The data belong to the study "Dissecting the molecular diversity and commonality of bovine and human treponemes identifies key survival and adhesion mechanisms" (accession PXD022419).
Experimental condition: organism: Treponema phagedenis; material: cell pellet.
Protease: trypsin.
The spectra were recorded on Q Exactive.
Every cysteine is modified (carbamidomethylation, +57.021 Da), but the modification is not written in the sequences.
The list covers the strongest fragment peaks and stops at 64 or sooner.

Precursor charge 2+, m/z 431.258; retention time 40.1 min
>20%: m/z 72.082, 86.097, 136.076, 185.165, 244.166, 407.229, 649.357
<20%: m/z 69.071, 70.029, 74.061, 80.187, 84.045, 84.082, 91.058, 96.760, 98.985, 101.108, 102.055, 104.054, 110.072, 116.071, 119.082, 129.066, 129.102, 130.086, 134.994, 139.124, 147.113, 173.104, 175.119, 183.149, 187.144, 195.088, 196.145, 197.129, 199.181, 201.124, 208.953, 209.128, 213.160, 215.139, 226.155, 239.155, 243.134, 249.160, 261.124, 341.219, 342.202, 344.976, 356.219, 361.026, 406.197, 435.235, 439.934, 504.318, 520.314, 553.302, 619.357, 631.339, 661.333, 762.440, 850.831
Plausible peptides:
1) VIELYPK, 0.99
Matched intensity: 84%
Backbone bonds with an ion: 6 of 6
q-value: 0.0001
Measured neutral mass: 860.501 Da
Annotation: 147.113: y1+, 244.166: y2+, 407.229: y3+, 520.314: y4+, 649.357: y5+, 762.440: y6+, 213.160: b2+, 342.202: b3+, 129.102: y1-H2O+, 130.086: y1-NH3+, 226.155: y2-H2O+, 631.339: y5-H2O+, 185.165: a2+, 215.139: IE-CO internal, 243.134: IE internal, 261.124: YP internal, 356.219: IEL internal, 406.197: ELY internal, 72.082: Imm-V, 84.045: Imm-E-H2O, 84.082: Imm-K-NH3, 86.097: Imm-L/I, 101.108: Imm-K, 102.055: Imm-E, 136.076: Imm-Y